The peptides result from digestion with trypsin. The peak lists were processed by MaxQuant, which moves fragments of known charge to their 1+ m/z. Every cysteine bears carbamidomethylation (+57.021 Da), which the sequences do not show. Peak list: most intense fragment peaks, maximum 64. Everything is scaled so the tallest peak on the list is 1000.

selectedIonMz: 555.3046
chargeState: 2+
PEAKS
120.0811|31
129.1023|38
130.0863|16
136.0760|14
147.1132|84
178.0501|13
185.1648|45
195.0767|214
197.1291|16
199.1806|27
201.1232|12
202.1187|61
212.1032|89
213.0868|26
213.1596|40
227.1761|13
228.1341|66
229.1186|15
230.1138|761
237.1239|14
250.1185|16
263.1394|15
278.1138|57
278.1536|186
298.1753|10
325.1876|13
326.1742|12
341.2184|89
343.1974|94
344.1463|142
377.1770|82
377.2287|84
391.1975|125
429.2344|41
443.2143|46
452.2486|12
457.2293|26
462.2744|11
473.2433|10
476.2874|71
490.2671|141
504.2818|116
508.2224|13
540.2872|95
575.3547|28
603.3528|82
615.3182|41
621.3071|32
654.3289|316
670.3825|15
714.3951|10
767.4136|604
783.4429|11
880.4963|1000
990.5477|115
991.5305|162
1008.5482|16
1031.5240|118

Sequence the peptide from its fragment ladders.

A neutral mass of 1108.595 Da follows from the precursor at m/z 555.3046 with charge 2+.

y ions, from the C-terminus, starting at water plus a proton (19.018):
y1 147.1132: +128.0954 = K
y2 278.1536: +131.0404 = M
y4 540.2872: +262.1336 = a gap that may be V + Y (this step gives no order)
y5 654.3289: +114.0417 = N
y6 767.4136: +113.0847 = L/I
y7 880.4963: +113.0827 = L/I
y8 1008.5482: +128.0519 = Q
From the final y ion to the full peptide (MH+): 101.05 = T

b-ion series, N-terminus onward, starting at 1.007 (a proton):
b2 230.1138: +229.1065 = a gap that may be Q + T (this step gives no order)
b3 343.1974: +113.0836 = L/I

Partial sequence: TQLLN[gap 262.1336]MK. Each L may be isoleucine.

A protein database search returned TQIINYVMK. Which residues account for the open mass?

262.1336 = YV (calculated 262.132)
The whole peptide comes to 1108.595 Da, against 1108.595 measured.

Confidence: 0.99
Peaks accounted for: y7 (880.4963), b2 (230.1138), y6 (767.4136), y5 (654.3289), y2 (278.1536), y8-NH3 (991.5305), internal INYV (490.2671), internal INY (391.1975), internal IINY (504.2818), y4 (540.2872), b3 (343.1974), b2-H2O (212.1032), internal IIN (341.2184), y1 (147.1132), internal IN (228.1341), a2 (202.1187), internal NY (278.1138), y1-H2O (129.1023), internal II-CO (199.1806), b2-NH3 (213.0868), y1-NH3 (130.0863), internal NY-CO (250.1185), y8 (1008.5482), internal YV (263.1394), imm(Y) (136.0760), internal NYVM (508.2224), internal II (227.1761), b3-H2O (325.1876), b3-NH3 (326.1742)